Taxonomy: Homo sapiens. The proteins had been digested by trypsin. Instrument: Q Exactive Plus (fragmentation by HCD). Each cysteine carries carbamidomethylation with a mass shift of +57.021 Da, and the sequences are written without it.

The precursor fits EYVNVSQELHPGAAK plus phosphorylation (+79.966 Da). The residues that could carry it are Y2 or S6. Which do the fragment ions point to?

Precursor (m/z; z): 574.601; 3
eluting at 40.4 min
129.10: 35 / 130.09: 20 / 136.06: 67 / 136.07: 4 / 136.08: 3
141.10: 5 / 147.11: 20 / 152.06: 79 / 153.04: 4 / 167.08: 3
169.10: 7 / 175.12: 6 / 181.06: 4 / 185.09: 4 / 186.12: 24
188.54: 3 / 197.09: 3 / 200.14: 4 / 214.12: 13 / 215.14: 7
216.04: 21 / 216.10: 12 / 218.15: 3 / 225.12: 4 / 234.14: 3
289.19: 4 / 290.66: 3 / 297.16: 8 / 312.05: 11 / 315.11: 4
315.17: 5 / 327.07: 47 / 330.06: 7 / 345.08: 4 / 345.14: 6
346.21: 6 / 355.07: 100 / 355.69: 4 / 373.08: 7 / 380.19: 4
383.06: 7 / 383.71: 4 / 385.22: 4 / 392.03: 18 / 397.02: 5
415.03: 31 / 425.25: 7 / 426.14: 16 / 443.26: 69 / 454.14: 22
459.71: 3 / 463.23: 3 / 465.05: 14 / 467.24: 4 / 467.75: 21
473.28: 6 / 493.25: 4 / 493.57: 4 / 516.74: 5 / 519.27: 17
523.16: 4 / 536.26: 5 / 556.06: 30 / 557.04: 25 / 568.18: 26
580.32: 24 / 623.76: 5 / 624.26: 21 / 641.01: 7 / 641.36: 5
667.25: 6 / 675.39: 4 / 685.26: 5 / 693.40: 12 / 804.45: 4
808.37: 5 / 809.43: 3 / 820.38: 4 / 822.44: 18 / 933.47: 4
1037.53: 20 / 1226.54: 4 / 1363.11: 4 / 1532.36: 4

The modified site is Y2, giving EY[Phospho]VNVSQELHPGAAK. Modification at Y2 explains b2+ at 373.08, y10++ at 519.27 and y10+ at 1037.53; modification at S6 does not.

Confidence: near certain
Fragment annotation: y1-H2O+ (129.10) | y1-NH3+ (130.09) | immonium Y (136.08) | y1+ (147.11) | y2-H2O+ (200.14) | immonium Y(ph) (216.04) | y2+ (218.15) | y3+ (289.19) | y6++ (290.66) | int. PGAA (297.16) | int. VSQ (315.17) | a2+ (345.08) | int. SQE (345.14) | y4+ (346.21) | b2-H2O+ (355.07) | b2+ (373.08) | int. ELH (380.19) | y5+ (443.26) | b3-H2O+ (454.14) | y9-NH3++ (467.24) | y10++ (519.27) | b4-H2O+ (568.18) | y6+ (580.32) | b5-H2O+ (667.25) | b5+ (685.26) | y7+ (693.40) | y8-H2O+ (804.45) | y8+ (822.44) | y9-NH3+ (933.47) | y10+ (1037.53)